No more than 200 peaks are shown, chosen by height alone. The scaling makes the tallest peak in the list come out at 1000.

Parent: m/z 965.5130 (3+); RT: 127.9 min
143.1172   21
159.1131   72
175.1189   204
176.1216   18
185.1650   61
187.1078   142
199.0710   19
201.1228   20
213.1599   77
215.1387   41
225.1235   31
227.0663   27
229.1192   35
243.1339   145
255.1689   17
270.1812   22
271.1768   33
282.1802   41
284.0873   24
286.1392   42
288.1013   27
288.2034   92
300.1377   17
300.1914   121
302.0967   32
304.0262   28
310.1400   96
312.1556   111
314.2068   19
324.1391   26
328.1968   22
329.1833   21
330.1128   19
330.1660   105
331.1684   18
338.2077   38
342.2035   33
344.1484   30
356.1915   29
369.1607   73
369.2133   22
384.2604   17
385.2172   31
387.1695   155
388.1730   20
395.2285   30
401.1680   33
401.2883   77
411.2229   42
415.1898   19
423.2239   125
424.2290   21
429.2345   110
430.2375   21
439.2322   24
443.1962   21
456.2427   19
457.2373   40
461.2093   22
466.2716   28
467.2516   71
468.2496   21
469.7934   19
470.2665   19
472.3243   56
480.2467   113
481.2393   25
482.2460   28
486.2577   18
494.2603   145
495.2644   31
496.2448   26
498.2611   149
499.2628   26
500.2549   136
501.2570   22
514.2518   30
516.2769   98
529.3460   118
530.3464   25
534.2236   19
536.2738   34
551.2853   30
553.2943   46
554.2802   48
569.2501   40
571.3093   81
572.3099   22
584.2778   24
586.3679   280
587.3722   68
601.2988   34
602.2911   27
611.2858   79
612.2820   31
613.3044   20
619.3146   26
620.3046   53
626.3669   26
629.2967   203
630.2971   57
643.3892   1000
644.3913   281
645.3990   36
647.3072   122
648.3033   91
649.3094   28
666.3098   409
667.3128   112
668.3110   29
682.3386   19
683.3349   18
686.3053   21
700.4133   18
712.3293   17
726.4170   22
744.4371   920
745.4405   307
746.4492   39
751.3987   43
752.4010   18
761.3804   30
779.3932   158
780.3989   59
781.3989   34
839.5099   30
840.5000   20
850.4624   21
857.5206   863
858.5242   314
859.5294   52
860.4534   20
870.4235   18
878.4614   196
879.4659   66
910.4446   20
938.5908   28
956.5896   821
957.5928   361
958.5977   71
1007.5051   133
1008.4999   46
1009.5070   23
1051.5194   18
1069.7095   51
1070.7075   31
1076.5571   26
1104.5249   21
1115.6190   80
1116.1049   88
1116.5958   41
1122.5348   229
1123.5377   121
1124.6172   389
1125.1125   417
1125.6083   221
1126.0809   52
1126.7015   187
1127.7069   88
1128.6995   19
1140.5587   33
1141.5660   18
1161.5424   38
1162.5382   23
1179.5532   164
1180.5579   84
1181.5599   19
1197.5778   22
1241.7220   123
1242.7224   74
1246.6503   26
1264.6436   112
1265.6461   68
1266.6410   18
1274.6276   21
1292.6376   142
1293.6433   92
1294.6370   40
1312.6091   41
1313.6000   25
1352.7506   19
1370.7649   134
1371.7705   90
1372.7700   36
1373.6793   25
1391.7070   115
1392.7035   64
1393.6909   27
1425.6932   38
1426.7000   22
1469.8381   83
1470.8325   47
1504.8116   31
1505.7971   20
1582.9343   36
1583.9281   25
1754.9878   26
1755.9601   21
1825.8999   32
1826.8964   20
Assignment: SVLESMPPDLAGDIVEN[Deamidated]GIVLTGGGALIR
Est. probability: 99%
Modifications: deamidation on N17
Calculated monoisotopic mass: 2893.5107 Da
Matched intensity: 66%
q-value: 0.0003
From protein: Cell shape-determining protein MreB (mreB, A0AAI8MQJ2)
Position in protein: 272-300
Organism: Helicobacter cinaedi
Neutral mass: 2893.517 Da
Order taken from the database: S1-V2, S5-M6, P7-A11, G18-I19
Assigned peaks:
ion	m/z
a2	159.1131
y1	175.1189
y1 isotope	176.1216
int(VL-CO)	185.1650
b2	187.1078
int(DL-CO)	201.1228
int(VL)	213.1599
int(LT)	215.1387
int(LE-H2O)	225.1235
int(DL)	229.1192
int(LE)	243.1339
int(GIV)	270.1812
y2-NH3	271.1768
b3-H2O	282.1802
int(EN[Deamidated]G-H2O)	284.0873
int(GDI)	286.1392
y2	288.2034
b3	300.1914
int(EN[Deamidated]G)	302.0967
int(PPD)	310.1400
int(LES-H2O)	312.1556
int(VLT)	314.2068
int(LTGG)	329.1833
int(LES)	330.1660
int(LES) isotope	331.1684
int(VLE)	342.2035
int(VEN[Deamidated])	344.1484
y3-NH3	384.2604
int(VEN[Deamidated]G)	401.1680
y3	401.2883
b4-H2O	411.2229
int(PPDL)	423.2239
int(PPDL) isotope	424.2290
b4	429.2345
b4 isotope	430.2375
int(LESM)	461.2093
y10-H2O++	469.7934
y4	472.3243
int(PPDLA)	494.2603
int(PPDLA) isotope	495.2644
b5-H2O	498.2611
b5-H2O isotope	499.2628
y5	529.3460
y5 isotope	530.3464
int(PPDLAG)	551.2853
y6	586.3679
y6 isotope	587.3722
a6	619.3146
y7-NH3	626.3669
b6-H2O	629.2967
b6-H2O isotope	630.2971
y7	643.3892
y7 isotope	644.3913
y7 2nd isotope	645.3990
b6	647.3072
y8	744.4371
y8 isotope	745.4405
y8 2nd isotope	746.4492
y9-H2O	839.5099
y9-NH3	840.5000
y9	857.5206
y9 isotope	858.5242
y9 2nd isotope	859.5294
y10	956.5896
y10 isotope	957.5928
y10 2nd isotope	958.5977
b10-H2O	1051.5194
y23-NH3++	1116.1049
y23++	1124.6172
y23++ isotope	1125.1125
y23++ 2nd isotope	1125.6083
y12	1126.7015
y12 isotope	1127.7069
b11	1140.5587
b11 isotope	1141.5660
b12	1197.5778
y13	1241.7220
y13 isotope	1242.7224
b13	1312.6091
y14-H2O	1352.7506
y14	1370.7649
y14 isotope	1371.7705
y14 2nd isotope	1372.7700
b14	1425.6932
b14 isotope	1426.7000
y15	1469.8381
y15 isotope	1470.8325

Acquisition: The sample analysed here came from Helicobacter cinaedi CCUG 18818 = ATCC BAA-847. Conditions of this sample: strain: ATCC BAA-847. Protease: trypsin. MS used: Q Exactive HF.